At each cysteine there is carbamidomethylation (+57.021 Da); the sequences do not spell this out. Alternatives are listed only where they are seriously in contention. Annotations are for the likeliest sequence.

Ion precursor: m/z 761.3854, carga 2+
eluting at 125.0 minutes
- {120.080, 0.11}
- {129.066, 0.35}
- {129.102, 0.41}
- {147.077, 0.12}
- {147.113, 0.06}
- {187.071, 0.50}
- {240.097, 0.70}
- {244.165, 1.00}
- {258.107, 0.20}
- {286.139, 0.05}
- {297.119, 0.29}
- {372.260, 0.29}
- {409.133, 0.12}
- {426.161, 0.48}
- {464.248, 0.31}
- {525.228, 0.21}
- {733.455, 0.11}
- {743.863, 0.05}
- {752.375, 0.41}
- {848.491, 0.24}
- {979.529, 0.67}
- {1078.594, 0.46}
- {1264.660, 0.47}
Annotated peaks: y1 at 147.113; y2 at 244.165; y3 at 372.260; y6 at 733.455; y7 at 848.491; y8 at 979.529; y9 at 1078.594; y11 at 1264.660; b2 at 258.107; y1-H2O at 129.102; b2-H2O at 240.097; b3-H2O at 297.119; b4-H2O at 426.161; b5-H2O at 525.228; p-H2O++ at 752.375; GE internal at 187.071; GEV internal at 286.139; Imm-F at 120.080
Best hit: EQGEVMDFTLKPK [0.99]
Elemental formula: C67H108N16O22S | Calculated monoisotopic mass: 1520.7545 Da | Precursor mass error: +1.2 ppm | Share of listed intensity explained: 88% | Source protein: Outer-membrane lipoprotein carrier protein (lolA, Q88FS9) | Residues: 133-145 | Measured neutral mass: 1520.756 Da | Order not shown by the fragments: E1-Q2, G3-E4, F8-L10

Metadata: The material is from Pseudomonas putida KT2440. The sample: strain: PaW85 (KT2440 isogenic); material: whole cells; genotype: wild type; medium: M9 glucose + casamino acids; time: mid-log phase. The sample was digested using trypsin. Acquisition instrument: LTQ Orbitrap XL.